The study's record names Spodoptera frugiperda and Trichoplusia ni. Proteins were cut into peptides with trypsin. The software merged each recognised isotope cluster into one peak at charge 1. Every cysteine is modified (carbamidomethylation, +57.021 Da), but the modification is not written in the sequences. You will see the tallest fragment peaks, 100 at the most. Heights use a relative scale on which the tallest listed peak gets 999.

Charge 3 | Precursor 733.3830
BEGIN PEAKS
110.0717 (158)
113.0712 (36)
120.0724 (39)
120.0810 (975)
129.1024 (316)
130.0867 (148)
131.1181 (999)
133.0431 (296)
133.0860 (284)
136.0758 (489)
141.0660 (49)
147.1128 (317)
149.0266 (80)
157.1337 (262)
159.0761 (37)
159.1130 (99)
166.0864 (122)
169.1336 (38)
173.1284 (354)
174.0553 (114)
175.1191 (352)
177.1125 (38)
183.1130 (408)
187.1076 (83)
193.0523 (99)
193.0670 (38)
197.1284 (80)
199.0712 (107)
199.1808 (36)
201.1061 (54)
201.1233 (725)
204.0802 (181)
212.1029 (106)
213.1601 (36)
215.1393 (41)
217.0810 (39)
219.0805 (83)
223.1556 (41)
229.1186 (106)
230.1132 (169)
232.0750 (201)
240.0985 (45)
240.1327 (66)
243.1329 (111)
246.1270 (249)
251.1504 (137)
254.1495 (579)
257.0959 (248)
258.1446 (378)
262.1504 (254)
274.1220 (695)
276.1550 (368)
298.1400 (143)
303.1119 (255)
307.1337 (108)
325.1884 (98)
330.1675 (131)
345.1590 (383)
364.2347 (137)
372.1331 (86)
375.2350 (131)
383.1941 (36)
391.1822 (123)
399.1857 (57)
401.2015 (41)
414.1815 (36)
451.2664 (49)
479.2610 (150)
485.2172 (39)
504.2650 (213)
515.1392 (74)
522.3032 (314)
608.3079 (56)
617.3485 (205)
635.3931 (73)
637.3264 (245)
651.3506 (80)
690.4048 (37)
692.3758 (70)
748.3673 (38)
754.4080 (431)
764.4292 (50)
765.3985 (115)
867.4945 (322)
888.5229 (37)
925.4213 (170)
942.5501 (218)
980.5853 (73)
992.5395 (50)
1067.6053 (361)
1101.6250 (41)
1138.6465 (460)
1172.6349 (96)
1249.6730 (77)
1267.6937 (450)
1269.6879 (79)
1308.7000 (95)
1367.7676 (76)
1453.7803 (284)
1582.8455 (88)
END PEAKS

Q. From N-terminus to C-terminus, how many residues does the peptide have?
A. Residue count: 20.

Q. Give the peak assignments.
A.
y1 147.11
y2 276.16
y3 391.18
y4 504.27
y5 617.35
y6 754.41
y7 867.49
y8 980.59
y9 1067.61
y10 1138.65
y11 1267.69
y13 1453.78
y14 1582.85
b2 274.12
b3 345.16
y1-H2O 129.10
y1-NH3 130.09
y2-H2O 258.14
y11-H2O 1249.67
b5-H2O 485.22
a2 246.13
int AAS-H2O 212.10
int AAS 230.11
int CAA 303.11
int SIE 330.17
int ILH 364.23
int ASIE 401.20
int SILH 451.27
int HILD 479.26
H immonium 110.07
C(cam) immonium 133.04

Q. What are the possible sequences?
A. LCAASIESVEASILHILDEK
Est. probability: 99%
Lower-ranked matches: none close

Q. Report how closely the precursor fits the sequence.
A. The m/z should be 733.3840 in theory, so the error is -1.3 ppm.

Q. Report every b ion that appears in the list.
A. b2 and b3.

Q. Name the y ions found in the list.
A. y1, y2, y3, y4, y5, y6, y7, y8, y9, y10, y11, y13 and y14.

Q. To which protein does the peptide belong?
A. SFRICE_014130 (LOC118280960, A0A2H1WE80, Spodoptera frugiperda), residues 385 to 404.